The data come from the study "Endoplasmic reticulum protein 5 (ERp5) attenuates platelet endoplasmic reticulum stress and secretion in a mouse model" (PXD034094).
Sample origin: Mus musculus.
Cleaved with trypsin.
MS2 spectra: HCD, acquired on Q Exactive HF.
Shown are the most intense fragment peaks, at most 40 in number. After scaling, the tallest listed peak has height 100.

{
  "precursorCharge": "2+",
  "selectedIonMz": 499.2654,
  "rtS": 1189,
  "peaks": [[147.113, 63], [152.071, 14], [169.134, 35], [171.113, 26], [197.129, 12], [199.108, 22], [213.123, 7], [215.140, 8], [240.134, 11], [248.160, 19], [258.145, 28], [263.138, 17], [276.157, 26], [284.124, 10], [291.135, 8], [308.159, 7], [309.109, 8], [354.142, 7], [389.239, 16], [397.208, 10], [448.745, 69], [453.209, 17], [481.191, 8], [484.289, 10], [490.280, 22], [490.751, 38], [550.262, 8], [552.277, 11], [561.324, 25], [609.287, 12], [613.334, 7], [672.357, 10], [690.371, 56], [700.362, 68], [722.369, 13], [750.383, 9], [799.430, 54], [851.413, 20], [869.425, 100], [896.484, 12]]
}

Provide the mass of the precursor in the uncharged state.
By the relation M = (m/z − 1.00728) × 2, M is 996.516 Da.

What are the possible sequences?
TPVSEHVTK
Assignment confidence: 90%

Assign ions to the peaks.
147.113	y1
169.134	internal-PV-CO
171.113	a2
197.129	internal-PV
199.108	b2
248.160	y2
354.142	internal-SEH
448.745	y8²⁺
453.209	internal-VSEH
484.289	y4
490.751	parent-NH3²⁺
550.262	internal-PVSEH
613.334	y5
700.362	y6
750.383	b7
799.430	y7
896.484	y8

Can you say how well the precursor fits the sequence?
Computed m/z 499.2693, giving -7.8 ppm error.

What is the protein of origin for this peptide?
Albumin (Alb, P07724), residues 491 to 499.

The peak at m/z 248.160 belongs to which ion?
m/z 248.160 corresponds to y2, i.e. the last 2 residues (TK), charge 1+.